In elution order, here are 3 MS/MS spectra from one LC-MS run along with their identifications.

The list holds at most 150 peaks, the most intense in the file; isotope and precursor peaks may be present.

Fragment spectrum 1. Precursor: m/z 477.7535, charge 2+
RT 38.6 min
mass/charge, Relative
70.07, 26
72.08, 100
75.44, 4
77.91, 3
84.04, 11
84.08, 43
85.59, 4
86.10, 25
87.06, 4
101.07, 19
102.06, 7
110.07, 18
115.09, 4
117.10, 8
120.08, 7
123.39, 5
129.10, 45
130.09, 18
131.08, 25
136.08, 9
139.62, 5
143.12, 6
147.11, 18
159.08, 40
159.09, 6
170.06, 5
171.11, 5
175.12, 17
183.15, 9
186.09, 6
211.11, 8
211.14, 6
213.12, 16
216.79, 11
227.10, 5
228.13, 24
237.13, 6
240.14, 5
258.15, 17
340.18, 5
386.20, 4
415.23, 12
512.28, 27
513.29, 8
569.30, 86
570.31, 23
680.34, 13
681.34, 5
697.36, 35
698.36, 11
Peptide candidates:
1. SAVQGPPE[Methyl]R (90%)
PTMs: methylation on E8 | Precursor mass error: -0.6 ppm
Interpreted peaks: 175.12 (y1+) | 415.23 (y3+) | 512.28 (y4+) | 569.30 (y5+) | 697.36 (y6+) | 159.08 (b2+) | 258.15 (b3+) | 386.20 (b4+) | 680.34 (y6-NH3+) | 340.18 (y6-H2O++) | 240.14 (b3-H2O+) | 131.08 (a2+) | 143.12 (internal AV-CO) | 171.11 (internal AV) | 186.09 (internal QG) | 228.13 (internal VQ) | 70.07 (Imm-P) | 72.08 (Imm-V) | 84.04 (Imm-Q-NH3) | 101.07 (Imm-Q) | 513.29 (y4+ iso1) | 570.31 (y5+ iso1) | 698.36 (y6+ iso1)

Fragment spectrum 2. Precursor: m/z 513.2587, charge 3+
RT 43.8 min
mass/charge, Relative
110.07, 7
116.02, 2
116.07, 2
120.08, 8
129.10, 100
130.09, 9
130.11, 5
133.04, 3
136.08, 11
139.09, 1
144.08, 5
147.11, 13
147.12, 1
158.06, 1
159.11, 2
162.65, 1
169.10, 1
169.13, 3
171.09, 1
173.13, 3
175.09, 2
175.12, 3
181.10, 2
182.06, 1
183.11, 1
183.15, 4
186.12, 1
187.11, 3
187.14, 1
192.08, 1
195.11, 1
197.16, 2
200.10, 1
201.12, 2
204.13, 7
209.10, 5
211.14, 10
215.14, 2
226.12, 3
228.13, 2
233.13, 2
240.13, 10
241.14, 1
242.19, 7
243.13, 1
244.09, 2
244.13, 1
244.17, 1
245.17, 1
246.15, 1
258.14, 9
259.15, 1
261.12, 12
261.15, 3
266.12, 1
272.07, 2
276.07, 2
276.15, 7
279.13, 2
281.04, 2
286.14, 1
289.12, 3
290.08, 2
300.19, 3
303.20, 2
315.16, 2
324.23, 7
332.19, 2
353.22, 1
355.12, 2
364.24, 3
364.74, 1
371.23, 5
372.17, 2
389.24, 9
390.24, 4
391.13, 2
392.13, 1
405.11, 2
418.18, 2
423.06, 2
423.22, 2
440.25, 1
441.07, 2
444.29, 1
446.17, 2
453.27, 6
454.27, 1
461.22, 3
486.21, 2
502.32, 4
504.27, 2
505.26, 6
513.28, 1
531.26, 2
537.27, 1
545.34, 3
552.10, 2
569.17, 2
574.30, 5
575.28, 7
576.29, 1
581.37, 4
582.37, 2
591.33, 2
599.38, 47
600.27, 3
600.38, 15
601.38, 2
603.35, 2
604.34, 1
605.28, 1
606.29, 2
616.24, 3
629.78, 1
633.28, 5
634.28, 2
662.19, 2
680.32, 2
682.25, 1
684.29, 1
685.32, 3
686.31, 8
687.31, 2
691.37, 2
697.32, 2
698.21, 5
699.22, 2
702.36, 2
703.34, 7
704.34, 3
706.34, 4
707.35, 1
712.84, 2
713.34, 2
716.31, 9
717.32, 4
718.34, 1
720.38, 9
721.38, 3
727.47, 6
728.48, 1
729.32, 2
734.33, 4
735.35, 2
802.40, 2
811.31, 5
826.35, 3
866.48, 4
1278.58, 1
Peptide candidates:
1. LKEC[Carbamidomethyl]C[Trioxidation]EKPLLEK (90%)
PTMs: carbamidomethylation on C4 and trioxidation on C5 | Precursor mass error: +1.0 ppm | From protein: Albumin (ALB, P02768)
Interpreted peaks: 147.11 (y1+) | 276.15 (y2+) | 389.24 (y3+) | 502.32 (y4+) | 599.38 (y5+) | 300.19 (y5++) | 727.47 (y6+) | 364.24 (y6++) | 712.84 (y11++) | 242.19 (b2+) | 371.23 (b3+) | 531.26 (b4+) | 682.25 (b5+) | 129.10 (y1-H2O+) | 130.09 (y1-NH3+) | 258.14 (y2-H2O+) | 581.37 (y5-H2O+) | 1278.58 (y10-H2O+) | 353.22 (b3-H2O+) | 324.23 (internal PLL) | 418.18 (internal KEC[Carbamidomethyl]) | 441.07 (internal EC[Carbamidomethyl]C[Trioxidation]) | 453.27 (internal PLLE) | 569.17 (internal KEC[Carbamidomethyl]C[Trioxidation]) | 133.04 (Imm-C(cam)) | 130.11 (y1-H2O+ iso1) | 259.15 (y2-H2O+ iso1) | 364.74 (y6++ iso1) | 454.27 (internal PLLE iso1) | 582.37 (y5-H2O+ iso1) | 600.38 (y5+ iso1) | 601.38 (y5+ iso2) | 713.34 (y11++ iso1) | 728.48 (y6+ iso1)

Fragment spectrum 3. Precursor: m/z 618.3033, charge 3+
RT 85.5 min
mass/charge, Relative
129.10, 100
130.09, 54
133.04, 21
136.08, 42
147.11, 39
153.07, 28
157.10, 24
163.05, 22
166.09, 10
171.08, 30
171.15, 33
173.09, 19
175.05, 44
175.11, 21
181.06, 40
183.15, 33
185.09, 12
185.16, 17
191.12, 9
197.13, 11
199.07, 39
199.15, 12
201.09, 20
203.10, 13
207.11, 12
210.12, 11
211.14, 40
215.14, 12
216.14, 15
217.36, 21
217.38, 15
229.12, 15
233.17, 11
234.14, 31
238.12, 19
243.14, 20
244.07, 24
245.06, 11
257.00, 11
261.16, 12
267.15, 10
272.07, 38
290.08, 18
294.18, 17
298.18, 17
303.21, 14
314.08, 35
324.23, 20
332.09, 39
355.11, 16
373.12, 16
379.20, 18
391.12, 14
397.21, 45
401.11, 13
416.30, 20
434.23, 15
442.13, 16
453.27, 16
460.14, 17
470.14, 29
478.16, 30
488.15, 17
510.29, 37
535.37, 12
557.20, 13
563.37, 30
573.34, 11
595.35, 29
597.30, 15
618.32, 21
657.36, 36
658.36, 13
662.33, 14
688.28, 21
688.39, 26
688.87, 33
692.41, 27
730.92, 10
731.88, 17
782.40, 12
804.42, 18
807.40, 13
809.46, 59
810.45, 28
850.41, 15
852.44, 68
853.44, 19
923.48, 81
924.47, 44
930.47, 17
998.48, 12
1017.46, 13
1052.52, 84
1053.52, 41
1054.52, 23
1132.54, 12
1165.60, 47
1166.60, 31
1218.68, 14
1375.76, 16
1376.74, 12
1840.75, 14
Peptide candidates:
1. [Acetyl]-C[Carbamidomethyl]STSPLLEAC[Carbamidomethyl]EFLRK (90%)
PTMs: acetylation on the N-terminus, carbamidomethylation on C1 and carbamidomethylation on C10 | Precursor mass error: +1.2 ppm | From protein: Lactotransferrin (LTF, P02788)
Interpreted peaks: 147.11 (y1+) | 303.21 (y2+) | 416.30 (y3+) | 563.37 (y4+) | 692.41 (y5+) | 852.44 (y6+) | 923.48 (y7+) | 1052.52 (y8+) | 1165.60 (y9+) | 1375.76 (y11+) | 731.88 (y12++) | 782.40 (y13++) | 290.08 (b2+) | 391.12 (b3+) | 478.16 (b4+) | 129.10 (y1-H2O+) | 130.09 (y1-NH3+) | 272.07 (b2-H2O+) | 373.12 (b3-H2O+) | 460.14 (b4-H2O+) | 557.20 (b5-H2O+) | 175.05 (a1+) | 298.18 (internal SPL) | 324.23 (internal PLL) | 453.27 (internal PLLE) | 133.04 (Imm-C(cam)) | 853.44 (y6+ iso1) | 924.47 (y7+ iso1) | 1053.52 (y8+ iso1) | 1054.52 (y8+ iso2) | 1166.60 (y9+ iso1)

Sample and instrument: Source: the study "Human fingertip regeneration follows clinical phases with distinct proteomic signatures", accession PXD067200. Organism: Homo sapiens. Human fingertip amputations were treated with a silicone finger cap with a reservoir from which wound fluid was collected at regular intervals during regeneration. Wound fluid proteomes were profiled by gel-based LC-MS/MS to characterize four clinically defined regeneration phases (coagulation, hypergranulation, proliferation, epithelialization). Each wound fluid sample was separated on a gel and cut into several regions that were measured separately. Digest: trypsin. MS/MS acquired on Q Exactive HF.